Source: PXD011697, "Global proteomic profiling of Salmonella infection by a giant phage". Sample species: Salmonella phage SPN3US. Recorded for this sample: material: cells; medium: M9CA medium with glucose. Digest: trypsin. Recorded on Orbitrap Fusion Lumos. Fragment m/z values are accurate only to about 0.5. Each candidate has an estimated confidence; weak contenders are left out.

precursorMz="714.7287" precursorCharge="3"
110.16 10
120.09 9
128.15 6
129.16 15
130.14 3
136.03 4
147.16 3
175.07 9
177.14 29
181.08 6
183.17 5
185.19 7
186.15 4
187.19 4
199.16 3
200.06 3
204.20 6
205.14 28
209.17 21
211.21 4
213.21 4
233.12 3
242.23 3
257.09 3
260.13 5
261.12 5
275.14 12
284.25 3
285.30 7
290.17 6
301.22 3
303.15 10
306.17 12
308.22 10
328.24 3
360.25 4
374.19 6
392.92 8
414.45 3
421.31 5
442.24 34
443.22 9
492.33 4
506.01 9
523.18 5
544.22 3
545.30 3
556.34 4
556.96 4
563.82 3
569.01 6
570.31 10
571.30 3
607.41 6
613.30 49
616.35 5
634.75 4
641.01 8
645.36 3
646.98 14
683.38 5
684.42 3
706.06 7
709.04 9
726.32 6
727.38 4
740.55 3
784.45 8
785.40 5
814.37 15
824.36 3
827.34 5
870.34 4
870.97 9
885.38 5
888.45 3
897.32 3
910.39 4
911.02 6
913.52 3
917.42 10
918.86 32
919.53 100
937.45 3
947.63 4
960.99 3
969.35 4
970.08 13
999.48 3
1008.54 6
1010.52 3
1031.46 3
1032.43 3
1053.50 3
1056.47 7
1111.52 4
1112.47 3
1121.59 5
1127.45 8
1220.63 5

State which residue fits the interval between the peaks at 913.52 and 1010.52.
Observed 97.00, residue mass 97.05, matched to proline (P).

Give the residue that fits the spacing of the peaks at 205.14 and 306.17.
The separation is 101.03, consistent with threonine (T) at residue mass 101.05.

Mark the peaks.
175.07 = y1+, 442.24 = y4+, 570.31 = y5+, 683.38 = y6+, 784.45 = y7+, 913.52 = y8+, 1010.52 = y9+, 506.01 = y9++, 1111.52 = y10+, 556.34 = y10++, 740.55 = y13++, 814.37 = y14++, 870.97 = y15++, 918.86 = y16++, 613.30 = y16+++, 646.98 = y17+++, 205.14 = b2+, 306.17 = b3+, 1031.46 = b9+, 257.09 = y2-NH3+, 177.14 = a2+, 709.04 = parent-H2O+++, 120.09 = imm(F), 443.22 = y4+ 13C, 571.30 = y5+ 13C, 785.40 = y7+ 13C, 1112.47 = y10+ 13C

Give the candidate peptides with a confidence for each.
1. GFTPLFRPDTPETLKPAVR: 0.99

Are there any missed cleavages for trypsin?
Missed cleavages: none.